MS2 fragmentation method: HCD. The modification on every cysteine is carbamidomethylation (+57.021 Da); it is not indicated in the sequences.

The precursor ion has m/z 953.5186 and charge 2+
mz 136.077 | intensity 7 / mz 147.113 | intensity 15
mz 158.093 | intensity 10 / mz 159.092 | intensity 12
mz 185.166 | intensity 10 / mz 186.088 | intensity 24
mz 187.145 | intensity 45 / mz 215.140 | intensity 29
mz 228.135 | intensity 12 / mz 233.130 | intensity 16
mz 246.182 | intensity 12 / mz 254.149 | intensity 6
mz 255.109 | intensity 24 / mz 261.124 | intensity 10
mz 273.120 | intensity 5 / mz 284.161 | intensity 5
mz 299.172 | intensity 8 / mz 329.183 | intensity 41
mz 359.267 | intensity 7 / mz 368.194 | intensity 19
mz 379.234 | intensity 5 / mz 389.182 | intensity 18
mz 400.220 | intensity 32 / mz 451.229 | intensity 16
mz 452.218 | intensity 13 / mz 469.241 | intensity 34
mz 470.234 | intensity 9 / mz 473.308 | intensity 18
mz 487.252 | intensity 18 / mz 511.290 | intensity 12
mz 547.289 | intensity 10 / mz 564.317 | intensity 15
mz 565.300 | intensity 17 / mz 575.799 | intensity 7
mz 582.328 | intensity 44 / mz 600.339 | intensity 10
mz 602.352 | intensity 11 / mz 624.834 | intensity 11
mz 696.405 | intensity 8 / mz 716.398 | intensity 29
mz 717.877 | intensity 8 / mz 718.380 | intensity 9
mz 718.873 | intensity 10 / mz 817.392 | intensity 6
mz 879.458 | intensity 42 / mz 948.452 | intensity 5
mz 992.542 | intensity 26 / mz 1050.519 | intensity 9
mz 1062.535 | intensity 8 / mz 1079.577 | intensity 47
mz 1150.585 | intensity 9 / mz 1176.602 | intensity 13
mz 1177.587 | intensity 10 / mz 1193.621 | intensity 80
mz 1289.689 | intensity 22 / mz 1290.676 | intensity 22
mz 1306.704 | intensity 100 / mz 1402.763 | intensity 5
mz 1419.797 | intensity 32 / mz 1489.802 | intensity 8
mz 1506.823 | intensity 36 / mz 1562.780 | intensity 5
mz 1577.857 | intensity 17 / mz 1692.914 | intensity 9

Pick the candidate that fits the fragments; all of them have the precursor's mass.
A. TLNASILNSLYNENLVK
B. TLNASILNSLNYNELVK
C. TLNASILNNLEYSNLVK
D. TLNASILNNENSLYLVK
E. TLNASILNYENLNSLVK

Choice A, TLNASILNSLYNENLVK. How many b and y ions does each candidate match? 19 for A, 17 for B, 15 for C, 14 for D and 14 for E.

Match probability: 0.99
Peak assignments: 147.11 = y1; 246.18 = y2; 359.27 = y3; 473.31 = y4; 602.35 = y5; 716.40 = y6; 879.46 = y7; 992.54 = y8; 1079.58 = y9; 1193.62 = y10; 1306.70 = y11; 1419.80 = y12; 1506.82 = y13; 1577.86 = y14; 215.14 = b2; 329.18 = b3; 400.22 = b4; 487.25 = b5; 600.34 = b6; 1176.60 = y10-NH3; 1402.76 = y12-NH3; 1489.80 = y13-NH3; 469.24 = b5-H2O; 582.33 = b6-H2O; 187.15 = a2; 158.09 = internal-NA-CO; 186.09 = internal-NA; 228.14 = internal-LN; 255.11 = internal-NAS-H2O; 273.12 = internal-NAS; 299.17 = internal-LNA; 136.08 = immonium Y